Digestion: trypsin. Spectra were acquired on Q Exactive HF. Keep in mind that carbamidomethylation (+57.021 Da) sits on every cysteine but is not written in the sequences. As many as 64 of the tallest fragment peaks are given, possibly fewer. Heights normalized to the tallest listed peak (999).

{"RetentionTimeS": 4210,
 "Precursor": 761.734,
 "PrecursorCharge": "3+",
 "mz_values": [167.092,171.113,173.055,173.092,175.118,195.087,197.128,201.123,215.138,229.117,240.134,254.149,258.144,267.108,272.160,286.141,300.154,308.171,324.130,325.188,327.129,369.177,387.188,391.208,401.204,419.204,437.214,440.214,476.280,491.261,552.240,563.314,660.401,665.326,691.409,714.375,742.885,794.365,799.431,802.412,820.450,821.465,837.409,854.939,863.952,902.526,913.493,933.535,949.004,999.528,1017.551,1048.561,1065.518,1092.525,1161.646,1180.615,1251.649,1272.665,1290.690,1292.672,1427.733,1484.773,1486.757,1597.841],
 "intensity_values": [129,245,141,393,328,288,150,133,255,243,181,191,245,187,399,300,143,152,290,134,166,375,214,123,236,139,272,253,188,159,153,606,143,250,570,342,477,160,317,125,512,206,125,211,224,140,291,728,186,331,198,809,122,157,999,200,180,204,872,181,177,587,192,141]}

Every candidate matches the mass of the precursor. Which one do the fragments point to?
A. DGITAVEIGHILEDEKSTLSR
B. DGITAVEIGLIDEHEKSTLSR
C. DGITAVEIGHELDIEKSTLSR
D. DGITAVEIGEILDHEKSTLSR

Choice C (DGITAVEIGHELDIEKSTLSR). Matched fragment ions of the b and y series: 19 for A, 18 for B, 21 for C and 18 for D.

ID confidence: very strong
Explained peaks: 175.118 y1; 476.280 y4; 563.314 y5; 691.409 y6; 820.450 y7; 933.535 y8; 1048.561 y9; 1161.646 y10; 1290.690 y11; 1427.733 y12; 714.375 y12++; 1484.773 y13; 742.885 y13++; 1597.841 y14; 863.952 y15++; 913.493 y16++; 949.004 y17++; 999.528 y18++; 173.055 b2; 286.141 b3; 387.188 b4; 1272.665 y11-H2O; 854.939 y15-H2O++; 369.177 b4-H2O; 440.214 b5-H2O; 258.144 a3; 167.092 internal GH-CO; 171.113 internal GI; 173.092 internal TA; 195.087 internal GH; 197.128 internal IT-H2O; 201.123 internal LS; 215.138 internal IT; 229.117 internal VE; 254.149 internal GIT-H2O; 267.108 internal HE; 272.160 internal GIT; 300.154 internal AVE; 308.171 internal IGH; 324.130 internal GHE; 401.204 internal TAVE; 437.214 internal EIGH